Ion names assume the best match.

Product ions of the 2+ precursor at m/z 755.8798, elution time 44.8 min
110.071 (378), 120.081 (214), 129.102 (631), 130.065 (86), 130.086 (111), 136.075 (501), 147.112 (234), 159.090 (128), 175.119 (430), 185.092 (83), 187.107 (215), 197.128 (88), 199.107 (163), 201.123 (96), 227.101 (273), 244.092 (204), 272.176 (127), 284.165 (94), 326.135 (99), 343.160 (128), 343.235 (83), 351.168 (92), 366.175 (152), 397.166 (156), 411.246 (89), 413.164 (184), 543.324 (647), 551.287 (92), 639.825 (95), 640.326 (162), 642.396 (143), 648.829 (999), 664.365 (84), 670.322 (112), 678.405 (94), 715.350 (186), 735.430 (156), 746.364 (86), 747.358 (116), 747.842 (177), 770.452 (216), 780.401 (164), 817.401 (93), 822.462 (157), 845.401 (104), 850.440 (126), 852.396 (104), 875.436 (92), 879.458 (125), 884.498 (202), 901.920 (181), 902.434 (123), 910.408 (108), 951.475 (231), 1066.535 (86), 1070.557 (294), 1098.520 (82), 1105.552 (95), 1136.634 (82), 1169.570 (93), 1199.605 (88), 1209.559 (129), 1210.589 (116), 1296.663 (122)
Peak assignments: 175.119 (y1 +R); 543.324 (y5); 642.396 (y6 +V); 770.452 (y8 +GA); 884.498 (y9 +N); 1070.557 (y11 +GE); 1199.605 (y12 +E); 1296.663 (y13 +P); 648.829 (y13++); 639.825 (y13-H2O++); 640.326 (y13-NH3++); 187.107 (a2); 284.165 (a3); 747.358 (precursor-NH3++); 413.164 (int PEGE)
Top hit: DVPEGENGAVPASIR
Certainty: firm, 99%
Other contenders: -
Mods: none; Calculated monoisotopic mass: 1509.7423 Da; Bonds covered: 8 of 14; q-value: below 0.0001; Precursor neutral mass: 1509.745 Da; Residues the ladder does not order: D1-V2, G5-E6, G8-A9, P11-I14

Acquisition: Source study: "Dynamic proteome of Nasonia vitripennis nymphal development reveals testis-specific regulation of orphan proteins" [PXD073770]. Species of origin: Nasonia vitripennis. Proteolysis: trypsin. Measurements were performed with Q Exactive HF as the instrument.